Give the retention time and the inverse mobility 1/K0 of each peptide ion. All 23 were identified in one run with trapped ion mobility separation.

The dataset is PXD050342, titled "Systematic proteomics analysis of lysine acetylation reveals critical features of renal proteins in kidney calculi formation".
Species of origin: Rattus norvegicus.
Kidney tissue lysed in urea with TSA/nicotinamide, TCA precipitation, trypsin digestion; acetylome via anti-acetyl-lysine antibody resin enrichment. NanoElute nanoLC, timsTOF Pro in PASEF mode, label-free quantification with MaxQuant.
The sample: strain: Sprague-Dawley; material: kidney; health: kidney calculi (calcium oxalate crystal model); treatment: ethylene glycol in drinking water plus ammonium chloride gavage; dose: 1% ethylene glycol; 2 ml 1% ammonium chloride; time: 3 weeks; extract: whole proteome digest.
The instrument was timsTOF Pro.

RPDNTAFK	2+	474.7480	7.9	0.856
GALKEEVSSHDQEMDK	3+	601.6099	10.9	0.833
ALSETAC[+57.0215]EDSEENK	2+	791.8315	9.8	1.028
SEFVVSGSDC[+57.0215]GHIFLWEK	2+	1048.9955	67.8	1.259
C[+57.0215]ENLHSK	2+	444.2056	4.8	0.789
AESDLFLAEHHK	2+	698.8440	22.6	1.041
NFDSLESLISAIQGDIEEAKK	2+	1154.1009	84.1	1.312
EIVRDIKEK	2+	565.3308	8.5	0.910
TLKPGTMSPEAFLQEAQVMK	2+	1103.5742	73.9	1.274
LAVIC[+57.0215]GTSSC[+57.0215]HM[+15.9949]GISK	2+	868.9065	22.9	1.152
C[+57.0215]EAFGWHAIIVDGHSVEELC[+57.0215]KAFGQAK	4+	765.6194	76.3	1.013
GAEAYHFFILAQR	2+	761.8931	62.3	1.080
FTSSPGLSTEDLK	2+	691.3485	36.1	1.007
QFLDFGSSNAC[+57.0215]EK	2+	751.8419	47.2	1.045
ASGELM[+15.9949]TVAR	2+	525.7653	14.0	0.845
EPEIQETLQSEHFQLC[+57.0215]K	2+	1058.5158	53.0	1.277
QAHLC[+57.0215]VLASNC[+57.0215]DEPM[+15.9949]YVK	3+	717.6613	37.7	0.925
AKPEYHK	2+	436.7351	4.3	0.791
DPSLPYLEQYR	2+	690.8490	58.6	0.991
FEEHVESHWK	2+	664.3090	15.0	0.993
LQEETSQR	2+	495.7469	6.5	0.854
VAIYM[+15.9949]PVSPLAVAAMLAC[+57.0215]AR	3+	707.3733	84.2	1.008
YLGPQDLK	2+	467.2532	29.8	0.850